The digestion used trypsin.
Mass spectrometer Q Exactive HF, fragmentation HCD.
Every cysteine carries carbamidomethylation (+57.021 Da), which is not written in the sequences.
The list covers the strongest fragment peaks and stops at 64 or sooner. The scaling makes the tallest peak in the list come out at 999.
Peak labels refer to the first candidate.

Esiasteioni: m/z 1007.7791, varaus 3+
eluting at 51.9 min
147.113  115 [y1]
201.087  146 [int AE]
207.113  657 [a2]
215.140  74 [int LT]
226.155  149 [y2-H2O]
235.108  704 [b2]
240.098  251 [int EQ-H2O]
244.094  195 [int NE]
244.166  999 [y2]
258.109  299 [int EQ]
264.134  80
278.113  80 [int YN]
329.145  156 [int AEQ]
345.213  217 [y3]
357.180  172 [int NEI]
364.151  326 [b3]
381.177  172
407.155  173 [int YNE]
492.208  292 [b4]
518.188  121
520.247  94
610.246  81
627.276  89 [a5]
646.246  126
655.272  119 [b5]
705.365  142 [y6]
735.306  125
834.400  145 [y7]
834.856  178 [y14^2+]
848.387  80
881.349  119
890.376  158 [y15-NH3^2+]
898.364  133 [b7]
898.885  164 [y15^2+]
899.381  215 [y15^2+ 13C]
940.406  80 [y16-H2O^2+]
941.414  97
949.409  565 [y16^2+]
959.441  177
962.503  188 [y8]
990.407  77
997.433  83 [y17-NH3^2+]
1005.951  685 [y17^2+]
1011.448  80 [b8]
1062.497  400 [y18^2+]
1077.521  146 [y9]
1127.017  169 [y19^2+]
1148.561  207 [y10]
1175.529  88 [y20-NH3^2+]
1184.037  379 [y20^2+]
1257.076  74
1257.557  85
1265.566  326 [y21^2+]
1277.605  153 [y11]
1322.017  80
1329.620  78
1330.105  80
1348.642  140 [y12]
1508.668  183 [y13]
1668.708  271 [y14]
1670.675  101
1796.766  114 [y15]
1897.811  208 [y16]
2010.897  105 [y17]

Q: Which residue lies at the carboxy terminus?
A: Lysine, i.e. K.

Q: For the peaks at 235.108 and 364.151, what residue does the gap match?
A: A gap of 129.043 fits glutamate (E), residue mass 129.043.

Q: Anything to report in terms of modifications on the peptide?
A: The answer is no.

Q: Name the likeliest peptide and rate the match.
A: {"YAEQYNEILTQCCAEADKESCLTPK": "very strong"}